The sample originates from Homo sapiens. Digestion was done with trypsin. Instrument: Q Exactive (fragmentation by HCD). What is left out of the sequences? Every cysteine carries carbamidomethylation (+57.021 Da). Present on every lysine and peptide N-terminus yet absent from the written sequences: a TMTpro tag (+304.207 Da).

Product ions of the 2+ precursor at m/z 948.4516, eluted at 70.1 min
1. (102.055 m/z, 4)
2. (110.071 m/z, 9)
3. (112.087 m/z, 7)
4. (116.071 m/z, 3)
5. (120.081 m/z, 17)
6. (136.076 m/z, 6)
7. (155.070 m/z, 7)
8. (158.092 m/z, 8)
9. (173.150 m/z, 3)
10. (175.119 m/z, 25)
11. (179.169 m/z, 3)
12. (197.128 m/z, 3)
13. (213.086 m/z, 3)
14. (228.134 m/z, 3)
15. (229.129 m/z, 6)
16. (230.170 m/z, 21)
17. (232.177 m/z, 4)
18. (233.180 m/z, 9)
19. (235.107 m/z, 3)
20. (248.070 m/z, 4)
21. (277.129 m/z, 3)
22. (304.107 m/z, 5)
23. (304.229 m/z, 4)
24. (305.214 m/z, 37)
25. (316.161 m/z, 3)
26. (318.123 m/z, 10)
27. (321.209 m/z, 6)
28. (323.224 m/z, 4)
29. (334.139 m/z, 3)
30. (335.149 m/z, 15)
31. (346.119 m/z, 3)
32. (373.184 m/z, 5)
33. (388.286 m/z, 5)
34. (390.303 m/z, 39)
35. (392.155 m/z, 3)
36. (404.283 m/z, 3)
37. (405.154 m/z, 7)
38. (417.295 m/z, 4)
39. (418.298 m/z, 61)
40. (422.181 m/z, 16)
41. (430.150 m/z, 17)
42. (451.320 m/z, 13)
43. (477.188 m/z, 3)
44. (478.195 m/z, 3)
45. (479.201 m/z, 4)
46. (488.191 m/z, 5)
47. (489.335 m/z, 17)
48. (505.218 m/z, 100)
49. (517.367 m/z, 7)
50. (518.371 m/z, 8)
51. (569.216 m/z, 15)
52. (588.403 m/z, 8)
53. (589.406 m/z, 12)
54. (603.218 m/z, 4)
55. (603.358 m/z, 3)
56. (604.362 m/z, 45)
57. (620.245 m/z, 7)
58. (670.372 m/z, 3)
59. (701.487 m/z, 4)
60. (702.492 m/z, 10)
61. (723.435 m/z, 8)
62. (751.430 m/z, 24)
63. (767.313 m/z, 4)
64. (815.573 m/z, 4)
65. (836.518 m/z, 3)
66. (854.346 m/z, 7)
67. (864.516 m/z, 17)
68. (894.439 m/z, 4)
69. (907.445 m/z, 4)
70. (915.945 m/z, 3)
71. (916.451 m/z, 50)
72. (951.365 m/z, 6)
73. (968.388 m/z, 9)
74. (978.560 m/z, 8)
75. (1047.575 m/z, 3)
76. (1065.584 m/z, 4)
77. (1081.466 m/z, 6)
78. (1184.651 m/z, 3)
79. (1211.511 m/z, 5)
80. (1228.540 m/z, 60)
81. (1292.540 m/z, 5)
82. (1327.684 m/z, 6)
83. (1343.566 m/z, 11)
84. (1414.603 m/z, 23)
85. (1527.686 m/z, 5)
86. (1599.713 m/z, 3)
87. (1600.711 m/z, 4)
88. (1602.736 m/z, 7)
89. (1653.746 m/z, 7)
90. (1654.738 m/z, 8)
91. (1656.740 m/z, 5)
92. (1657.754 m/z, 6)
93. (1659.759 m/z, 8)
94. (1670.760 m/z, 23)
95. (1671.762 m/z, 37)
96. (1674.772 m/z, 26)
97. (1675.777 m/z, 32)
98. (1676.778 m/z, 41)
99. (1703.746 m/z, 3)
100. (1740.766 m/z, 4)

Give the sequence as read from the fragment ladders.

The neutral mass calculated from the precursor m/z 948.4516 and charge 2+ is 1894.889 Da.

The y series goes from the C-terminus, and its starting value is water plus a proton (19.018):
y1 175.119: +156.101 = R
y2 335.149: +160.030 = C(+57.02)
y3 422.181: +87.032 = S
y4 569.216: +147.035 = M(+15.99)
y(n) 1292.540: +723.324 = residues not identified by this step
The whole peptide (MH+) lies 603.36 above the last y ion, matching tentatively L/I + W, after taking off the terminal +304.21, order unknown

Take a proton (1.007) as the start and read the b series from the N-terminus:
b1 418.298: +417.291 = L/I with the terminal +304.21
b2 489.335: +71.037 = A
b3 604.362: +115.027 = D
b4 751.430: +147.068 = F
b5 864.516: +113.086 = L/I
b6 978.560: +114.044 = N
b7 1065.584: +87.024 = S
b9 1327.684: +262.100 = tentatively D + F, or M + M, order unknown

From these steps alone: LADFLNS[262.100 Da]M[Oxidation]SCR. L is written for L/I.

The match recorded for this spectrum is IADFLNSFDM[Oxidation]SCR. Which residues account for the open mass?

FD weighs 262.095, for the gap of 262.100.
The peptide's calculated mass is 1894.888 Da.

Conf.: almost certain, 99%
Peak identities: 505.22 (y_4-CH4SO), 418.30 (b_1), 1228.54 (y_10-CH4SO), 916.45 (p-CH4SO++), 604.36 (b_3), 390.30 (a_1), 305.21 (cleaved tag), 175.12 (y_1), 751.43 (b_4), 1414.60 (y_12-CH4SO), 864.52 (b_5), 489.34 (b_2), 120.08 (imm(F)), 422.18 (y_3), 335.15 (y_2), 569.22 (y_4), 1343.57 (y_11-CH4SO), 318.12 (y_2-NH3), 968.39 (y_8-CH4SO), 978.56 (b_6), 158.09 (y_1-NH3), 723.44 (a_4), 854.35 (y_7-CH4SO), 112.09 (imm(R-NH3)), 405.15 (y_3-NH3), 620.25 (y_5-CH4SO), 1327.68 (b_9), 1081.47 (y_9-CH4SO), 1292.54 (y_10), 1065.58 (b_7), 767.31 (y_6-CH4SO), 334.14 (internal-ADF), 1047.58 (b_7-H2O), 836.52 (a_5)